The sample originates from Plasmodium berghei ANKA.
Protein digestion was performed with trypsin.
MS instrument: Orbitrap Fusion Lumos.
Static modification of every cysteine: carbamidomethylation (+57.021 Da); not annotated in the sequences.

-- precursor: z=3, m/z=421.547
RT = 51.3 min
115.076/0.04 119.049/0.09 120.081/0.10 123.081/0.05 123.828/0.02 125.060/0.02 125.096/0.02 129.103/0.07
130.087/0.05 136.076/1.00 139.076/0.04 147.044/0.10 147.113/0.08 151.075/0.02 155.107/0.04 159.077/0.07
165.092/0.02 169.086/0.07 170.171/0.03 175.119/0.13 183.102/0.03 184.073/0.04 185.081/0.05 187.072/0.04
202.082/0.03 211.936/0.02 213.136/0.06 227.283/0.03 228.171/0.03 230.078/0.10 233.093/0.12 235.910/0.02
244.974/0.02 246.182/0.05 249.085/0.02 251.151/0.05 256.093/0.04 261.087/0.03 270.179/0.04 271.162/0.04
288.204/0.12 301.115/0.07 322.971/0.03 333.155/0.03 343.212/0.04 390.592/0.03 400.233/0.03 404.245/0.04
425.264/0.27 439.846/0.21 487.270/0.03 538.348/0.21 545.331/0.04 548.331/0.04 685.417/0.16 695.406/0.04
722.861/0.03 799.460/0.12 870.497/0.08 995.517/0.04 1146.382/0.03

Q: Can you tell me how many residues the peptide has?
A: Number of residues: 10.

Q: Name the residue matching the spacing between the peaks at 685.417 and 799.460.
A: That is a gap of 114.043, so it matches asparagine (N) (residue mass 114.043).

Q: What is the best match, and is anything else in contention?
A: YNDANFLHLR 99%

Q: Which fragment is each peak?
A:
175.119 → y1
288.204 → y2
425.264 → y3
213.136 → y3++
538.348 → y4
685.417 → y5
343.212 → y5++
799.460 → y6
400.233 → y6++
870.497 → y7
261.087 → b2-NH3
159.077 → int DA-CO
187.072 → int DA
202.082 → int ND-CO
230.078 → int ND
251.151 → int LH
301.115 → int NDA
333.155 → int ANF
120.081 → F immonium
136.076 → Y immonium